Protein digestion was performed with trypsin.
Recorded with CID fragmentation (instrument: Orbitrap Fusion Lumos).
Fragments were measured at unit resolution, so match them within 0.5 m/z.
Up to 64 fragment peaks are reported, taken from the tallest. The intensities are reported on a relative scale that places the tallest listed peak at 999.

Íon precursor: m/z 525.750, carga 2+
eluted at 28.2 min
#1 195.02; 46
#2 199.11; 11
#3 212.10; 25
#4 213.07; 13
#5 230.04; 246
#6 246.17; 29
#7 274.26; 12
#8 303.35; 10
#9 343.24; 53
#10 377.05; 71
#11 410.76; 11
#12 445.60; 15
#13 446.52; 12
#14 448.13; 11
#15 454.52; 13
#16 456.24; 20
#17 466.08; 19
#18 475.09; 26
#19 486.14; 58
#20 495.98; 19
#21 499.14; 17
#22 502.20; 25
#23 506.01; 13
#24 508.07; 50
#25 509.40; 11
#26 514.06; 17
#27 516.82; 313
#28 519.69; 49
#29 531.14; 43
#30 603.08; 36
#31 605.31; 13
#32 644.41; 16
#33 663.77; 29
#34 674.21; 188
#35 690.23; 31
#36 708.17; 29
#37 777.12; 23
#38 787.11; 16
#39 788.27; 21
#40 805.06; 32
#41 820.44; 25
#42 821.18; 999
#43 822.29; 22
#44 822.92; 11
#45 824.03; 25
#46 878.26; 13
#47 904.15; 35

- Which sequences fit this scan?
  {"TQFAC[Nethylmaleimide]EVK": "99%"}

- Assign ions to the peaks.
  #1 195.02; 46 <unknown>
#2 199.11; 11 <unknown>
#3 212.10; 25 <b2-H2O>
#4 213.07; 13 <unknown>
#5 230.04; 246 <b2>
#6 246.17; 29 <y2>
#7 274.26; 12 <unknown>
#8 303.35; 10 <unknown>
#9 343.24; 53 <unknown>
#10 377.05; 71 <b3>
#11 410.76; 11 <unknown>
#12 445.60; 15 <unknown>
#13 446.52; 12 <unknown>
#14 448.13; 11 <unknown>
#15 454.52; 13 <unknown>
#16 456.24; 20 <unknown>
#17 466.08; 19 <unknown>
#18 475.09; 26 <y7(2+)>
#19 486.14; 58 <unknown>
#20 495.98; 19 <unknown>
#21 499.14; 17 <unknown>
#22 502.20; 25 <unknown>
#23 506.01; 13 <unknown>
#24 508.07; 50 <unknown>
#25 509.40; 11 <unknown>
#26 514.06; 17 <unknown>
#27 516.82; 313 <precursor-H2O(2+)>
#28 519.69; 49 <unknown>
#29 531.14; 43 <unknown>
#30 603.08; 36 <y4>
#31 605.31; 13 <unknown>
#32 644.41; 16 <unknown>
#33 663.77; 29 <unknown>
#34 674.21; 188 <y5>
#35 690.23; 31 <unknown>
#36 708.17; 29 <unknown>
#37 777.12; 23 <a6>
#38 787.11; 16 <unknown>
#39 788.27; 21 <b6-NH3>
#40 805.06; 32 <b6>
#41 820.44; 25 <unknown>
#42 821.18; 999 <y6>
#43 822.29; 22 <y6+i>
#44 822.92; 11 <unknown>
#45 824.03; 25 <unknown>
#46 878.26; 13 <unknown>
#47 904.15; 35 <b7>

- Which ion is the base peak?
  m/z 821.18 is labelled y6, which refers to the last 6 residues (FACEVK), charge 1+.